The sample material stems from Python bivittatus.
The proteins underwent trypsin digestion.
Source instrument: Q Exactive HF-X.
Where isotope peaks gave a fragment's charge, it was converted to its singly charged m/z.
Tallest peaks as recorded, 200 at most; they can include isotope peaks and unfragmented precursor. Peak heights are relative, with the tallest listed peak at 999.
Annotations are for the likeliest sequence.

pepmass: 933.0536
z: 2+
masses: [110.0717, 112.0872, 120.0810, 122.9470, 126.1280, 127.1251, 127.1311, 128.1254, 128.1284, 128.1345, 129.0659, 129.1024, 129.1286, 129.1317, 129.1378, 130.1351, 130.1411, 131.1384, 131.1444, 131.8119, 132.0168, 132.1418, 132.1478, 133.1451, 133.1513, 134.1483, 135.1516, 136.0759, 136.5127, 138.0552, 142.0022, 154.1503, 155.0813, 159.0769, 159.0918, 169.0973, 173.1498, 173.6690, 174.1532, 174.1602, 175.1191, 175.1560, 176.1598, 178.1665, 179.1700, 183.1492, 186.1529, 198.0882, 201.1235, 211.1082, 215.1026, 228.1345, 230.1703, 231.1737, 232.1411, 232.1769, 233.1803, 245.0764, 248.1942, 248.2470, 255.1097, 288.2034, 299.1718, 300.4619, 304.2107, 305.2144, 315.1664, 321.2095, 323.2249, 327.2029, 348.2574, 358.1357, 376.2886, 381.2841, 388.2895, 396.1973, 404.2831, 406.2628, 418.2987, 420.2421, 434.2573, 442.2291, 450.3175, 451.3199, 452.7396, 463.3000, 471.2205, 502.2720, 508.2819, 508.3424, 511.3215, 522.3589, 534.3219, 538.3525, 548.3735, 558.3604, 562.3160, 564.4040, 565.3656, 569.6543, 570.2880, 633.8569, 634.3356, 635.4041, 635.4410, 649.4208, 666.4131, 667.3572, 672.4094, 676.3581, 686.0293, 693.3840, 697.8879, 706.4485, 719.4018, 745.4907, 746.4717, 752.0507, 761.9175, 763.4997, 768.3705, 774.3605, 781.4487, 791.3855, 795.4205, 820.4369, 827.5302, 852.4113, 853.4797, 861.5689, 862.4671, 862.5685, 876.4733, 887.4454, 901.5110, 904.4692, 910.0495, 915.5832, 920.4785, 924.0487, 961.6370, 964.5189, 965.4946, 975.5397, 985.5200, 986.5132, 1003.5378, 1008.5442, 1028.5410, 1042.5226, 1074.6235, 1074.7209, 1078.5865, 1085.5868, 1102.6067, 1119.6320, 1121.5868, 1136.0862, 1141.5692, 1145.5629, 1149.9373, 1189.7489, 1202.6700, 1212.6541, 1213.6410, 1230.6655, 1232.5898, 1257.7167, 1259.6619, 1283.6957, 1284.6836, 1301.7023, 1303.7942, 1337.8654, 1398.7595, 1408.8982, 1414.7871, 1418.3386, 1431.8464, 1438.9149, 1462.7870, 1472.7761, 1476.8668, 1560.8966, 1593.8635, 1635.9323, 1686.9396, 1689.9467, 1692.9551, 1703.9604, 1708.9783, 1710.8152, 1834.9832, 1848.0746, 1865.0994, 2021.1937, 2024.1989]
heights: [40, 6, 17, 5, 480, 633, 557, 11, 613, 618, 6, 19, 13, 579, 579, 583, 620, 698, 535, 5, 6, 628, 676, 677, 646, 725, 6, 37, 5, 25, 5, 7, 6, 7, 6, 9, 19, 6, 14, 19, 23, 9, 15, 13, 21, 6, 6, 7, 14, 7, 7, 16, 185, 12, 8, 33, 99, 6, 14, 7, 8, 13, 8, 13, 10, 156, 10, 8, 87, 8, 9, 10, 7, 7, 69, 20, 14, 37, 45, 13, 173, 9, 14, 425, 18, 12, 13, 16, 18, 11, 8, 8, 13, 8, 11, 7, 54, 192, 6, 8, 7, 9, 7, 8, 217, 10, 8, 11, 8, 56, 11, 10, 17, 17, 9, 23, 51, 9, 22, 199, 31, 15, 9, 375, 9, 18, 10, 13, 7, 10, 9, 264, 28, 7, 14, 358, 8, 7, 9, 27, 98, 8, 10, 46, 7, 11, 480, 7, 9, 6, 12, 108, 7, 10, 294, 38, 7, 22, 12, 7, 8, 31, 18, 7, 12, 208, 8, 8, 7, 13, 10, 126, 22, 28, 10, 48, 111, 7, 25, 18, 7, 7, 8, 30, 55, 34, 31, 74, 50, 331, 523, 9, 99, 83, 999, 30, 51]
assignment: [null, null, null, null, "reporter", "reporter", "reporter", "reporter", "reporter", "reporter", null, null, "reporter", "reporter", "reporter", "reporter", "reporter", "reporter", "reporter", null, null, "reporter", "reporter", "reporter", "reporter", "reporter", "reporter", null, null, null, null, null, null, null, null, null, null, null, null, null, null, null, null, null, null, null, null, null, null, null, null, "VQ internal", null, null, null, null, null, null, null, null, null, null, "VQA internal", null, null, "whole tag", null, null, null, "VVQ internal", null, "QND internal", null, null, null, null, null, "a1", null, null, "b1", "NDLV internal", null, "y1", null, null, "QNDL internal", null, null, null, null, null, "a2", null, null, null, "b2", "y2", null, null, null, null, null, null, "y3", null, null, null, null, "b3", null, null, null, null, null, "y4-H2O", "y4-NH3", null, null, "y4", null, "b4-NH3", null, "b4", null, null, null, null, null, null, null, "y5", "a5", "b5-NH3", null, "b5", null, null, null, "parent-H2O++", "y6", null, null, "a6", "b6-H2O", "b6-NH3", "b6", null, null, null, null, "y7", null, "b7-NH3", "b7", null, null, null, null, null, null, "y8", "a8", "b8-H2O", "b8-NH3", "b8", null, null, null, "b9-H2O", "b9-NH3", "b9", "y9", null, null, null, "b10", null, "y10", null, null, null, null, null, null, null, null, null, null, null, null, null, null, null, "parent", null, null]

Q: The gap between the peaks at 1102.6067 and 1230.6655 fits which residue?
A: With a residue mass of 128.0586, glutamine (Q) matches the gap of 128.0588.

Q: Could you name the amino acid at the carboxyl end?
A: Lysine, i.e. K.

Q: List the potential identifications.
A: [TMTpro]-EQNDLVVQALK[TMTpro] (confidence 99%)

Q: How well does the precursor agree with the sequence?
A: m/z calculated: 933.0530. Resulting error: +0.6 ppm.

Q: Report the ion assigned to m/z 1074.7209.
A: You are looking at y7 at m/z 1074.7209, which corresponds to the last 7 residues (LVVQALK), charge 1+.

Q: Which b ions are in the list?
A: b1, b2, b3, b4, b5, b6, b7, b8, b9 and b10.